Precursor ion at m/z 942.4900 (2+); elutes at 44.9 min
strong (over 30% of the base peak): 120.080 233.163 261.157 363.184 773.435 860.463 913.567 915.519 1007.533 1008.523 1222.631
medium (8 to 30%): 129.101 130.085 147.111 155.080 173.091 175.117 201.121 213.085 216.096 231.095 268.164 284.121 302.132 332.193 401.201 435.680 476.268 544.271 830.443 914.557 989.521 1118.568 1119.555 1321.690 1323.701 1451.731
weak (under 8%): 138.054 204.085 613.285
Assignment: FLATEVSQFSPSLISEK picked at isotope +1
Match confidence: probable
Modifications: none
Formula: C86H135N19O28
Intensity explained: 78%
Protein match: Metal transporter CNNM4 (CNNM4, Q6P4Q7)
Location: 557-573
Taxon: Homo sapiens
Observed mass: 1882.965 Da (M+1 peak)
Order taken from the database: F1-L2, T4-E5, S7-Q8, P11-L13, S15-E16
Explained peaks: 120.080 -> imm. F | 129.101 -> y1-H2O | 130.085 -> y1-NH3 | 147.111 -> y1 | 155.080 -> AT-H2O internal | 173.091 -> AT internal | 201.121 -> SL internal | 213.085 -> TE-H2O internal | 216.096 -> SQ internal | 231.095 -> TE internal | 233.163 -> a2 | 261.157 -> b2 | 284.121 -> ATE-H2O internal | 302.132 -> ATE internal | 332.193 -> b3 | 363.184 -> y3 | 401.201 -> ATEV internal | 476.268 -> y4 | 544.271 -> b5-H2O | 773.435 -> y7 | 860.463 -> y8 | 989.521 -> y9-H2O | 1007.533 -> y9 | 1118.568 -> y10-NH3 | 1222.631 -> y11 | 1321.690 -> y12

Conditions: organism=Homo sapiens. Protein cleavage by trypsin. Peptides were fragmented with HCD.